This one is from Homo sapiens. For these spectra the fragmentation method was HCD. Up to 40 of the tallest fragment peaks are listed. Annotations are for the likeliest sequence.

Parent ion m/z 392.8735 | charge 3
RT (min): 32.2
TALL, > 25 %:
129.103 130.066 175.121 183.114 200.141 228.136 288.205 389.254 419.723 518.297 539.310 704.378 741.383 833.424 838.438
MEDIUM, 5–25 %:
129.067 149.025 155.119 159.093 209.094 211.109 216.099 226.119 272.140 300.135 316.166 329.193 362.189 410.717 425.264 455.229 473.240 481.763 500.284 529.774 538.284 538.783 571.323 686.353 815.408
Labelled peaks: 159.093 (imm. W); 175.121 (y1); 216.099 (b2); 288.205 (y2); 389.254 (y3); 455.229 (b4-H2O); 473.240 (b4); 500.284 (y4-H2O); 518.297 (y4); 529.774 (y8-NH3 2+); 538.284 (y8 2+); 704.378 (y5); 815.408 (y6-H2O); 833.424 (y6)
Best candidate: TNKEWETIR [99%]
Mods: none | Elemental formula: C51H81N15O17 | Theoretical neutral mass: 1175.5935 Da | Precursor mass error: +4.4 ppm | Matched intensity: 39% | Bond coverage: 8 of 8 | From protein: L-aminoadipate-semialdehyde dehydrogenase-phosphopantetheinyl transferase (AASDHPPT, Q9NRN7) | Taxon: Homo sapiens | Observed mass: 1175.599 Da | Order not shown by the fragments: none